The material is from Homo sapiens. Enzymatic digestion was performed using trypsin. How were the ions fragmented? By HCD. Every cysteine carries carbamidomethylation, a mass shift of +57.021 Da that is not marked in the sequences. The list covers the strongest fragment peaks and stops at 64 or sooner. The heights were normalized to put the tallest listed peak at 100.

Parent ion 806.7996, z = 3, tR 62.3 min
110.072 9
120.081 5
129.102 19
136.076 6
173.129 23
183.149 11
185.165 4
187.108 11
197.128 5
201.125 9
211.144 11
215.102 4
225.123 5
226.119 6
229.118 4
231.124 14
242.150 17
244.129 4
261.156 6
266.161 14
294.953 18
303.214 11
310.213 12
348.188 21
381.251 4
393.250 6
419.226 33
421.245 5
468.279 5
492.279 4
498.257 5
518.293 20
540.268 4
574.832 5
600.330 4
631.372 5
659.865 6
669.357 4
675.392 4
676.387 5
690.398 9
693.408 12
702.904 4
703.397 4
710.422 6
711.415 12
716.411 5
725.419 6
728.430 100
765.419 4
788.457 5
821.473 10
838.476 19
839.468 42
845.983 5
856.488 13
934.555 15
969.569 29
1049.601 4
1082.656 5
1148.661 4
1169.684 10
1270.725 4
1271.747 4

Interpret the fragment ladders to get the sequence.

Neutral precursor mass: 2417.377 Da, from m/z 806.7996 at charge 3+.

Stepping through the y ions from the C-terminus, beginning from water plus a proton (19.018):
y2 261.156: +242.138 = possibly E + L/I, or K + N (order not shown)
y3 348.188: +87.032 = S
y4 419.226: +71.038 = A
y5 518.293: +99.067 = V
y6 631.372: +113.079 = L/I
y7 728.430: +97.058 = P
y8 856.488: +128.058 = Q
y9 969.569: +113.081 = L/I
y10 1082.656: +113.087 = L/I
y11 1169.684: +87.028 = S
y12 1270.725: +101.041 = T
Delta (MH+ - last y): 1147.66 = a stretch of undetermined residues

For the b series, read from the N-terminus and start from a proton (1.007):
b2 266.161: +265.154 = possibly H + K (order not shown)
b(n) 693.408: +427.247 = a stretch of undetermined residues
b(n) 821.473: +128.065 = Q
b(n) 934.555: +113.082 = L/I
b(n) 1049.601: +115.046 = D
b(n) 1148.661: +99.060 = V

Combined: <gap 265.154><gap 427.247>QLDVTSLLQPLVAS<gap 242.138>. These steps give only the mass of each gap. Any L could be I.

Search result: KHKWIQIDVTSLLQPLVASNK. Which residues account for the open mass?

- KH: calculated 265.154, observed 265.154
- KWI: calculated 427.258, observed 427.247
- NK: calculated 242.138, observed 242.138
Its calculated mass is 2417.379 Da, and the precursor gives 2417.377.

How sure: secure, 99%
Peak labels: 261.156 [y2] | 348.188 [y3] | 419.226 [y4] | 518.293 [y5] | 631.372 [y6] | 728.430 [y7] | 856.488 [y8] | 969.569 [y9] | 1082.656 [y10] | 1169.684 [y11] | 1270.725 [y12] | 266.161 [b2] | 693.408 [b5] | 821.473 [b6] | 934.555 [b7] | 1049.601 [b8] | 1148.661 [b9] | 574.832 [b9++] | 725.419 [b12++] | 845.983 [b14++] | 129.102 [y1-H2O] | 244.129 [y2-NH3] | 710.422 [y7-H2O] | 711.415 [y7-NH3] | 838.476 [y8-H2O] | 839.468 [y8-NH3] | 676.387 [b5-NH3] | 659.865 [b11-H2O++] | 716.411 [b12-H2O++] | 173.129 [int(VT-CO)] | 183.149 [int(PL-CO)] | 187.108 [int(DV-CO)] | 201.125 [int(VT)] | 211.144 [int(PL)] | 215.102 [int(DV)] | 226.119 [int(QP)] | 229.118 [int(ID)] | 242.150 [int(IQ)] | 310.213 [int(PLV)] | 381.251 [int(PLVA)] | 468.279 [int(PLVAS)] | 110.072 [imm H]